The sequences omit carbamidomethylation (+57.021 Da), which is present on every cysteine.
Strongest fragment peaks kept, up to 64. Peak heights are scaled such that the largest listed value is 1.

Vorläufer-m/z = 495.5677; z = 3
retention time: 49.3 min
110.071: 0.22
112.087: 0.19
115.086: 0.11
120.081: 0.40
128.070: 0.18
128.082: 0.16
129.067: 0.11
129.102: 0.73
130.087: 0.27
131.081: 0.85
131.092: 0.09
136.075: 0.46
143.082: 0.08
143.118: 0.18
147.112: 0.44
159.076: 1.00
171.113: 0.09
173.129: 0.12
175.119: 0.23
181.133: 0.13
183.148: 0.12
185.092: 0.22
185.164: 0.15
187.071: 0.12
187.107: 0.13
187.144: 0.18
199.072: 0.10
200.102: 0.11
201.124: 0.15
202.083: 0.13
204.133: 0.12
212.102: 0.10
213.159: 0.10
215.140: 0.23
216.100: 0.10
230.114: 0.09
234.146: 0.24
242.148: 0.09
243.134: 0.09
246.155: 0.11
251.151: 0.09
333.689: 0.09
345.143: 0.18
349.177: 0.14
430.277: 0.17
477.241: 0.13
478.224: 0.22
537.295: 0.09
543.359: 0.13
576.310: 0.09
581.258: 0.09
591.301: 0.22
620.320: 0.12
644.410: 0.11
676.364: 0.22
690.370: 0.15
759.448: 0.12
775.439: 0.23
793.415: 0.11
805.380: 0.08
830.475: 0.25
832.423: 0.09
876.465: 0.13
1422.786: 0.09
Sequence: VAQYM[Oxidation]ADVLEDSK (99%)
Intensity explained: 27%; Backbone bonds with an ion: 8 of 12; Observed mass: 1483.681 Da; Order taken from the database: V1-A2, Q3-A6
Interpreted peaks: 129.102 y1-H2O, 130.087 y1-NH3, 136.075 Y immonium, 143.118 a2, 147.112 y1, 171.113 b2, 234.146 y2, 349.177 y3, 478.224 y4, 591.301 y5, 690.370 y6, 805.380 y7

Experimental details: The study's record names Homo sapiens and Mus musculus. Recorded for this sample: strain: C57BL/6; material: cerebellum; genotype: wild type; extract: whole tissue lysate (8 M urea); method: Orbitrap Exploris 480. The protease here was trypsin. How were the ions fragmented? By HCD.